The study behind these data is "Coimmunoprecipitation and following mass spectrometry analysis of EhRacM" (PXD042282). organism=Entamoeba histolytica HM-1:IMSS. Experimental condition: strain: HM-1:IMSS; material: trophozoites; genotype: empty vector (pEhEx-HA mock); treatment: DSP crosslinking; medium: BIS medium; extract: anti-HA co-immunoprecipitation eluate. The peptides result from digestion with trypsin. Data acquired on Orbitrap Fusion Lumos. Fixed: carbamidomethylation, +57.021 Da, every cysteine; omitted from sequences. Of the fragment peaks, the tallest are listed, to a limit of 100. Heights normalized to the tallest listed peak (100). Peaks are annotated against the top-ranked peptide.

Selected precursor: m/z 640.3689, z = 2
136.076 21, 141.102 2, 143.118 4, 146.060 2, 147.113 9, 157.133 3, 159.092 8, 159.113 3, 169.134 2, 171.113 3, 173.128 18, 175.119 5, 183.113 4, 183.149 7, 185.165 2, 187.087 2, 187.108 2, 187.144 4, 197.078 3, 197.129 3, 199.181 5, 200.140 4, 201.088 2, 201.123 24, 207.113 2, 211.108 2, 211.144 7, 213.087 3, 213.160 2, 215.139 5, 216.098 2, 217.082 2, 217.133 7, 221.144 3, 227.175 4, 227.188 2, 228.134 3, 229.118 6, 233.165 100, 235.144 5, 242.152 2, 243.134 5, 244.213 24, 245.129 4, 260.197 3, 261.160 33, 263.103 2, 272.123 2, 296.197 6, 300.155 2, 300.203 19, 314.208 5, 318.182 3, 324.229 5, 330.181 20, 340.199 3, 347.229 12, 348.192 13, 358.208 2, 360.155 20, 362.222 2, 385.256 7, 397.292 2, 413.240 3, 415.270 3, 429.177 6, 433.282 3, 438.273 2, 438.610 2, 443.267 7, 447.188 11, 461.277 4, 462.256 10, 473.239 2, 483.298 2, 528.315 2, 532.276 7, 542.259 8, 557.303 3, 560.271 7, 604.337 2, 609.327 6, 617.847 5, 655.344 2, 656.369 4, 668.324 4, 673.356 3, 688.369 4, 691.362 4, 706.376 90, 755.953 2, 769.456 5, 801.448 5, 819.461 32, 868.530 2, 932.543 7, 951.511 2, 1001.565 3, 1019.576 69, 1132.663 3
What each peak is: 147.11: y1, 260.20: y2, 347.23: y3, 462.26: y4, 609.33: y5, 706.38: y6, 819.46: y7, 932.54: y8, 1019.58: y9, 1132.66: y10, 261.16: b2, 348.19: b3, 461.28: b4, 688.37: y6-H2O, 801.45: y7-H2O, 1001.57: y9-H2O, 330.18: b3-H2O, 443.27: b4-H2O, 233.17: a2, 433.28: a4, 173.13: internal IS-CO, 183.11: internal IS-H2O, 183.15: internal LP-CO, 199.18: internal IL-CO, 201.12: internal IS, 211.14: internal LP, 217.13: internal PF-CO, 227.18: internal IL, 245.13: internal PF, 263.10: internal FD, 296.20: internal ISI-H2O, 314.21: internal ISI, 324.23: internal ILP, 360.16: internal PFD, 447.19: internal PFDS, 473.24: internal LPFD, 560.27: internal PFDSL
Match: FISILPFDSLK
How sure: near certain, 99%
Monoisotopic mass: 1278.7224 Da; Precursor mass error: +0.7 ppm; Matched intensity: 69%; Protein match: Putative transcription enhancer protein (EHI_140650, C4M3N7); Protein positions: 583-593; Neutral mass: 1278.723 Da; Residues whose order the peaks leave open: none
Further peaks fit a co-eluting peptide: GILEVLVGDPLR (2+, m/z 640.88): 171.11: b2, 175.12: y1, 385.26: y3, 413.24: b4, 557.30: y5, 656.37: y6, 769.46: y7, 868.53: y8